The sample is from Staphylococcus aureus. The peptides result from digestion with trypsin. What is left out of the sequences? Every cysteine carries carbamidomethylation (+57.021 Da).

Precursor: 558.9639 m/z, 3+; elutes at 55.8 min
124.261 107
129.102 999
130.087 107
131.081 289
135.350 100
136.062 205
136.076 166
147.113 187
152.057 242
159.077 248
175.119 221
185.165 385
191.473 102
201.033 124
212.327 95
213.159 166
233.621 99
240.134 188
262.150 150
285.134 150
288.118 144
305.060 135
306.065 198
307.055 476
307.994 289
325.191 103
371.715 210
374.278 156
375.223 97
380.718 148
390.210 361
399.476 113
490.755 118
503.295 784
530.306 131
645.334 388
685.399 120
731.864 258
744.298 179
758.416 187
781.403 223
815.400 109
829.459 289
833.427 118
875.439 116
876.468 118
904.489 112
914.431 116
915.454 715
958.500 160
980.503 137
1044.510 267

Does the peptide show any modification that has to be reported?
None to report.

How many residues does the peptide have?
The peptide has 15 residues.

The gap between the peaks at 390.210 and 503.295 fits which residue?
The match is leucine or isoleucine (L/I): gap 113.085, residue mass 113.084.

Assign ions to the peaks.
y1 = 175.12; y2 = 262.15; y3 = 390.21; y4 = 503.30; y6^2 = 380.72; y13^2 = 731.86; y14^2 = 781.40; b2 = 213.16; b9 = 915.45; b10 = 1044.51; y6-H2O^2 = 371.72; a2 = 185.17; internal-GTE = 288.12

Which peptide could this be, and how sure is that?
LVGRGTESDEKIQSR
Assignment confidence: 99%
Also possible: none close

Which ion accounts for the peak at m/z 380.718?
At m/z 380.718 the ion is y6^2, which denotes the last 6 residues (EKIQSR), charge 2+.

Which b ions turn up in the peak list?
b2, b9 and b10.

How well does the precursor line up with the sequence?
Calculated m/z: 558.9638; error: +0.1 ppm.